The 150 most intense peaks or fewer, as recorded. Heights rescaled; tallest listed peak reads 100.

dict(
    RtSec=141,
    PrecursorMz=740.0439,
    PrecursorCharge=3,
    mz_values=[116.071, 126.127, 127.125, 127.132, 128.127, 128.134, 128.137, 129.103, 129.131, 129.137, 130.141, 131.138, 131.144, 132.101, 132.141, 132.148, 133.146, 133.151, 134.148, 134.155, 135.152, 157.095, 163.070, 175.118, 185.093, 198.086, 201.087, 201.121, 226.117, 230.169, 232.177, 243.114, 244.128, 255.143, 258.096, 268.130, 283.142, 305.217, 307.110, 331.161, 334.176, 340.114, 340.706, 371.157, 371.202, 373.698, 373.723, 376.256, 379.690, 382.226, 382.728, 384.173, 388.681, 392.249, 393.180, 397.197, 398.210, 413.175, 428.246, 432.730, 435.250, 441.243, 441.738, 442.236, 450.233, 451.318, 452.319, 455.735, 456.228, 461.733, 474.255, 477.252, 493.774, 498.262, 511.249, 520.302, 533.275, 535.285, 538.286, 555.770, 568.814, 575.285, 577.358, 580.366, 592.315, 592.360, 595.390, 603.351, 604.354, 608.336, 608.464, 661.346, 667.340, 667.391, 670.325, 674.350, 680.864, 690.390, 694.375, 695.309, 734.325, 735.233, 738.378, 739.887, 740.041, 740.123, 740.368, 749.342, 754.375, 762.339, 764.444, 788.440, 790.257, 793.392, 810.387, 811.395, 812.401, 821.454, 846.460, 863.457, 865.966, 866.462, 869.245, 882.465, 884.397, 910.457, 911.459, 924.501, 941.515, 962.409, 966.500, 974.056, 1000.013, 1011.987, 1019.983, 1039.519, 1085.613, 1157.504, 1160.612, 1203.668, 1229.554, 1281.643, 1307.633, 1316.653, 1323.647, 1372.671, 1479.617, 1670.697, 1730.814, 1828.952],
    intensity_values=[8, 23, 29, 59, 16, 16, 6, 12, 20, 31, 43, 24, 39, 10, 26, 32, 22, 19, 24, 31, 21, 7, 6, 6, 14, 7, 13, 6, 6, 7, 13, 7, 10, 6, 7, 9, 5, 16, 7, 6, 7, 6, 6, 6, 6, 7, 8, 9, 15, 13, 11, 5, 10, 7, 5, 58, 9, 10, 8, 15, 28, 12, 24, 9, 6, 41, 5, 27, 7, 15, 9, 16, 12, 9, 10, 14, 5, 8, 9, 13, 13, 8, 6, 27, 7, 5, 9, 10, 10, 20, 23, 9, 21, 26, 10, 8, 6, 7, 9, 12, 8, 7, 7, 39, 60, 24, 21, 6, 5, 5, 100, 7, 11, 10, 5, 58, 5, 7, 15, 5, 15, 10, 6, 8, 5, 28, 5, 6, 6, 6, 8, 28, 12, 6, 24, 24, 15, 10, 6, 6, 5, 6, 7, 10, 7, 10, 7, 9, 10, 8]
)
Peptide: [TMTpro]-SQM[Oxidation]SGVEAAASDPSEK[TMTpro] (confidence 99%)
PTMs: a TMTpro tag on the N-terminus, oxidation on M3 and a TMTpro tag on K16; Chemical formula: C79[13C]14H154N20[15N]4O35S; Mass error: +0.8 ppm; Matched intensity: 45%; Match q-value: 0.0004; Protein: FK506-binding protein 15 (FKBP15, Q5T1M5); Protein positions: 871-886; Organism: Homo sapiens; Neutral mass: 2217.110 Da; Order not fixed by the main ion series: E7-A10, S11-D12
Explained peaks: {"126.127": "tag reporter", "127.125": "tag reporter", "127.132": "tag reporter", "128.127": "tag reporter", "128.134": "tag reporter", "128.137": "tag reporter", "129.131": "tag reporter", "129.137": "tag reporter", "130.141": "tag reporter", "131.138": "tag reporter", "131.144": "tag reporter", "132.141": "tag reporter", "132.148": "tag reporter", "133.146": "tag reporter", "133.151": "tag reporter", "134.148": "tag reporter", "134.155": "tag reporter", "135.152": "tag reporter", "226.117": "internal SGV-H2O", "244.128": "internal SGV", "371.157": "internal ASDP", "373.723": "y4-H2O(2+)", "392.249": "b1", "451.318": "y1", "452.319": "y1 isotope", "520.302": "b2", "580.366": "y2", "667.340": "b3", "667.391": "y3", "740.041": "precursor(3+)", "754.375": "b4", "764.444": "y4", "793.392": "b5-H2O", "811.395": "b5", "812.401": "b5 isotope", "846.460": "b6-CH4SO", "882.465": "a6", "910.457": "b6", "911.459": "b6 isotope", "966.500": "y6"}

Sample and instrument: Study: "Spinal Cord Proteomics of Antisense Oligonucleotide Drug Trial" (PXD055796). Source species: Homo sapiens. The sample: run type: fraction series; material: spinal cord tissue; extract: high-pH reversed-phase peptide fraction; fraction: 54. Enzyme used for proteolysis: trypsin. Setup: Orbitrap Astral, HCD.